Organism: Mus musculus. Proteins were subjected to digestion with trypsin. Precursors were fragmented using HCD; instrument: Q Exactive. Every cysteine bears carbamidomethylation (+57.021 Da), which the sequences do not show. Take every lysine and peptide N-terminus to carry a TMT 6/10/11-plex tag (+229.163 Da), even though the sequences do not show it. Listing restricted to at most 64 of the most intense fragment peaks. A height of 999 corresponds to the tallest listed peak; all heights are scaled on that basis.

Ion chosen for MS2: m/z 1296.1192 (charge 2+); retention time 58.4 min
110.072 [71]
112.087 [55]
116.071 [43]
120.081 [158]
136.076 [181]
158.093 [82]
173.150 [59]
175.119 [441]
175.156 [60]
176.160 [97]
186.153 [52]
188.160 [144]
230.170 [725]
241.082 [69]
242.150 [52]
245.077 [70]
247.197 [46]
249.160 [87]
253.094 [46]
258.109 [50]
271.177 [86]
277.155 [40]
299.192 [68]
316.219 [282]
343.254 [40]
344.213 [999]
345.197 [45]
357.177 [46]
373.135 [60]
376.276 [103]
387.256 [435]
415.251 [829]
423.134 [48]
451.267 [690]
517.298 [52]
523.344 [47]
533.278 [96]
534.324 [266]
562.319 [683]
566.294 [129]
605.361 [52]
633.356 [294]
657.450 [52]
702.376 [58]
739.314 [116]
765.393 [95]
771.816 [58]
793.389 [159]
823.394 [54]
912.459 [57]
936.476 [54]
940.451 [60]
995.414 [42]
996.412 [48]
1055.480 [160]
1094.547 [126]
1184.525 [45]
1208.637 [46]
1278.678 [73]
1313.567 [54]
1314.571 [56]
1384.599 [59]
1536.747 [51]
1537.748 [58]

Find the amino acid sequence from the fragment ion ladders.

The 2+ precursor at m/z 1296.1192 corresponds to a neutral mass of 2590.224 Da.

Stepping through the y ions from the C-terminus, beginning from water plus a proton (19.018):
y1 175.119: +156.101 = R
y3 451.267: +276.148 = possibly L/I + Y (order not shown)
y4 566.294: +115.027 = D
y6 823.394: +257.100 = possibly A + W, or C(+57.02) + P, or E + Q (order not shown)
y7 936.476: +113.082 = L/I
y9 1094.547: +158.071 = possibly A + S, or G + T (order not shown)
y11 1278.678: +184.131 = possibly A + L/I (order not shown)
y13 1536.747: +258.069 = tentatively E + E
From: last y ion; to: whole peptide (MH+); difference: 1054.48 = a gap, left open

In the b series, reading runs from the N-terminus and begins at a proton (1.007):
b1 344.213: +343.206 = N with the terminal +229.16
b2 415.251: +71.038 = A
b3 562.319: +147.068 = F
b4 633.356: +71.037 = A
b5 793.389: +160.033 = C(+57.02)
b6 940.451: +147.062 = F
b7 1055.480: +115.029 = D
b8 1184.525: +129.045 = E
b9 1313.567: +129.042 = E
b10 1384.599: +71.032 = A

Across the two ladders, b 1384.599 to the complement of y 1094.547: 113.09 = L/I

The steps fix NAFACFDEEAL{158.071}L{257.100}D{276.148}R, where a mass stands for residues that they leave open. I and L are not distinguished.

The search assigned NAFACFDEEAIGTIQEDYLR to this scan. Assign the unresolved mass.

158.071: GT, 158.069 by calculation
257.100: QE, 257.101 by calculation
276.148: YL, 276.147 by calculation
The whole peptide comes to 2590.221 Da, against 2590.224 measured.

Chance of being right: 0.99
Explained peaks: immonium R-NH3 = 112.087; immonium F = 120.081; immonium Y = 136.076; y_1-NH3 = 158.093; y_1 = 175.119; cleaved tag = 230.170; int. IQ = 242.150; int. DE = 245.077; int. YL-CO = 249.160; int. QE = 258.109; y_2-NH3 = 271.177; int. YL = 277.155; a_1 = 316.219; b_1 = 344.213; int. QED = 373.135; a_2 = 387.256; b_2 = 415.251; int. CFD = 423.134; y_3 = 451.267; a_3 = 534.324; b_3 = 562.319; y_4 = 566.294; a_4 = 605.361; b_4 = 633.356; a_5 = 765.393; b_5 = 793.389; y_6 = 823.394; a_6 = 912.459; y_7 = 936.476; b_6 = 940.451; b_7 = 1055.480; y_9 = 1094.547; b_8 = 1184.525; y_11 = 1278.678; b_9 = 1313.567; b_9 isotope = 1314.571; b_10 = 1384.599; y_13 = 1536.747; y_13 isotope = 1537.748